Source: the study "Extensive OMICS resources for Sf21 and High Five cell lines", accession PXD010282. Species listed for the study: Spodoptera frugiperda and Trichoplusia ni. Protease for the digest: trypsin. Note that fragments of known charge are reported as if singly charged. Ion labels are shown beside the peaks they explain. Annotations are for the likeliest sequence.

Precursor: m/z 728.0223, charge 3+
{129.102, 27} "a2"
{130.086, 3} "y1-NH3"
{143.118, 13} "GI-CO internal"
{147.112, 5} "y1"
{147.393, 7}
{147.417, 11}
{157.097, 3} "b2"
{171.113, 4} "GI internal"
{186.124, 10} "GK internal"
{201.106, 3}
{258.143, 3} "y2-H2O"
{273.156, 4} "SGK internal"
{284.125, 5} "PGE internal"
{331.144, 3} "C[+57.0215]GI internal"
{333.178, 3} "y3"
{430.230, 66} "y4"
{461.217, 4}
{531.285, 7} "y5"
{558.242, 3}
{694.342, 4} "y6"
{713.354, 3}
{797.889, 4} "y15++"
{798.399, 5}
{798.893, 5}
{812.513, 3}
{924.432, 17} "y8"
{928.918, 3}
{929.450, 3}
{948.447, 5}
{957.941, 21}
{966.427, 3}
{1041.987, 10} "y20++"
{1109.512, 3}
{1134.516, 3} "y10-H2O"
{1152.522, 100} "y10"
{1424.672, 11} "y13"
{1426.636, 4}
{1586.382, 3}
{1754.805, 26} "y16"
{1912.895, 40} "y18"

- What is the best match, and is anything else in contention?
  VGIGTC[+57.0215]GISGKPMTEYTPGEK
How sure: high, 99%

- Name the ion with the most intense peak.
  m/z 1152.522 corresponds to y10, i.e. the last 10 residues (PMTEYTPGEK), charge 1+.

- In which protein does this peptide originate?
  SFRICE_012409 (LOC118279172, A0A2H1X269, Spodoptera frugiperda), residues 216 to 236; it is shared, with other genes numbering 1.

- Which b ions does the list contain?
  b2.